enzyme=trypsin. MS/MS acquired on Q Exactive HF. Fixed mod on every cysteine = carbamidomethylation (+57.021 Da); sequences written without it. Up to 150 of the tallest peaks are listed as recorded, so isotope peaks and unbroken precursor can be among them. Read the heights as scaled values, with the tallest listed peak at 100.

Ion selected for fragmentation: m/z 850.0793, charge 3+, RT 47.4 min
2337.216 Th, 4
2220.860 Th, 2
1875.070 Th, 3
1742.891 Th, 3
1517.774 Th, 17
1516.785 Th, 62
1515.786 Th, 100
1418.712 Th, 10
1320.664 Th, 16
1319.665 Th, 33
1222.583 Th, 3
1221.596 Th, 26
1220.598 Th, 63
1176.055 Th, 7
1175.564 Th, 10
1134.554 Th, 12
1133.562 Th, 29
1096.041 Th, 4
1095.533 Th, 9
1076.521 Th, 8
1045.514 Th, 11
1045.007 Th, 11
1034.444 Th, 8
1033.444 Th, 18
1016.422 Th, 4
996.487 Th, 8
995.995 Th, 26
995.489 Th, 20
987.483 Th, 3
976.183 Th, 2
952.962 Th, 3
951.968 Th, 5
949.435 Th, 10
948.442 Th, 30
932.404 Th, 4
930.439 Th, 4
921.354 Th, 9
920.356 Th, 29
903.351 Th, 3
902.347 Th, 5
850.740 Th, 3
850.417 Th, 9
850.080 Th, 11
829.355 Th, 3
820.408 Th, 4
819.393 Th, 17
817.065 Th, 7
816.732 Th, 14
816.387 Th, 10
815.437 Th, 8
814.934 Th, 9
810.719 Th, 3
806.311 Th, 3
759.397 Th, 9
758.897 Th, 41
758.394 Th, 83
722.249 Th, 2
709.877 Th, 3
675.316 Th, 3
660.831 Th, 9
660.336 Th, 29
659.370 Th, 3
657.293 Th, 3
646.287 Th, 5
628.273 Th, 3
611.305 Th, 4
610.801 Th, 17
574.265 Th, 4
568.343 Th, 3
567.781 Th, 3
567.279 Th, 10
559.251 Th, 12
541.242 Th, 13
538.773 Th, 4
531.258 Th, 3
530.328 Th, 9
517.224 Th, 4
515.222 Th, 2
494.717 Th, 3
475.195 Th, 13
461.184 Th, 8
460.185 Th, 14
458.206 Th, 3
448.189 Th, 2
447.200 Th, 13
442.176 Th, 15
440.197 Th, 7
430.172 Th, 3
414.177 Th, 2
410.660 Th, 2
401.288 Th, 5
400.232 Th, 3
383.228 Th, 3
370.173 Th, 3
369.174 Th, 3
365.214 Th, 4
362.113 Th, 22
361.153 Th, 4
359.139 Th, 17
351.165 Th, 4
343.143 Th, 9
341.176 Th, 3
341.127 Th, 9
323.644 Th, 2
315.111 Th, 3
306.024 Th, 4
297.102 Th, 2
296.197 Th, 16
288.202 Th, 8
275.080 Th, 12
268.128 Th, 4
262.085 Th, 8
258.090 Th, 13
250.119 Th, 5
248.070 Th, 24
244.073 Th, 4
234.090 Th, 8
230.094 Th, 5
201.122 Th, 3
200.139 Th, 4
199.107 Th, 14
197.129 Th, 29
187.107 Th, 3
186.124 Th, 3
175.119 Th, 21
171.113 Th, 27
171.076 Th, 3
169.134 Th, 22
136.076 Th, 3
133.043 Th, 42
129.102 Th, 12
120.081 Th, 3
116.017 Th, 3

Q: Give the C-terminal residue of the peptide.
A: That is arginine (R).

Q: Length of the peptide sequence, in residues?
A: Residue count: 22.

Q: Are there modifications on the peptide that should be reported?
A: The answer is no.

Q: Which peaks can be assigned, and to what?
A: 175.119 y_1 +R | 288.202 y_2 +I | 401.288 y_3 +I | 530.328 y_4 +E | 659.370 y_5 +E | 819.393 y_6 +C | 948.442 y_7 +E | 1076.521 y_8 +K | 538.773 y_8++ | 1133.562 y_9 +G | 567.279 y_9++ | 1220.598 y_10 +S | 610.801 y_10++ | 1319.665 y_11 +V | 660.336 y_11++ | 1418.712 y_12 +V | 709.877 y_12++ | 1515.786 y_13 +P | 758.394 y_13++ | 814.934 y_14++ +I | 1742.891 y_15 +N | 951.968 y_16++ +C | 995.489 y_17++ +S | 1045.007 y_18++ +V | 1095.533 y_19++ +T | 1175.564 y_20++ +C | 199.107 b_2 +TP | 359.139 b_3 +C | 460.185 b_4 +T | 559.251 b_5 +V | 646.287 b_6 +S | 806.311 b_7 +C | 920.356 b_8 +N | 1033.444 b_9 +I | 930.439 y_7-H2O | 341.127 b_3-H2O | 442.176 b_4-H2O | 541.242 b_5-H2O | 628.273 b_6-H2O | 902.347 b_8-H2O | 1016.422 b_9-NH3 | 171.113 a_2 | 531.258 a_5 | 850.080 p+++ | 169.134 internal PV-CO | 186.124 internal GK | 187.107 internal VS | 197.129 internal PV | 201.122 internal TV | 230.094 internal PC-CO | 234.090 internal CT-CO | 244.073 internal CT-H2O | 248.070 internal SC | 258.090 internal PC | 262.085 internal CT | 275.080 internal CN | 296.197 internal PVV | 343.143 internal CTV-H2O | 361.153 internal CTV | 362.113 internal SCN | 383.228 internal PVVS | 458.206 internal PCTV | 475.195 internal SCNI | 568.343 internal PVVSGK | 133.043 imm C(cam) | 461.184 b_4 isotope | 567.781 y_9++ isotope | 611.305 y_10++ isotope | 758.897 y_13++ isotope | 759.397 y_13++ 2nd isotope | 815.437 y_14++ isotope | 850.417 p+++ isotope | 903.351 b_8-H2O isotope | 921.354 b_8 isotope | 995.995 y_17++ isotope | 1034.444 b_9 isotope | 1045.514 y_18++ isotope | 1096.041 y_19++ isotope | 1221.596 y_10 isotope | 1320.664 y_11 isotope | 1516.785 y_13 isotope

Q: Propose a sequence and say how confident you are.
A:
#1 TPCTVSCNIPVVSGKECEEIIR - 98%

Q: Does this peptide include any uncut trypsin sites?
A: After K15; 1 in total.

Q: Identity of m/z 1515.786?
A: What appears at m/z 1515.786 is y_13, namely the last 13 residues (PVVSGKECEEIIR), charge 1+.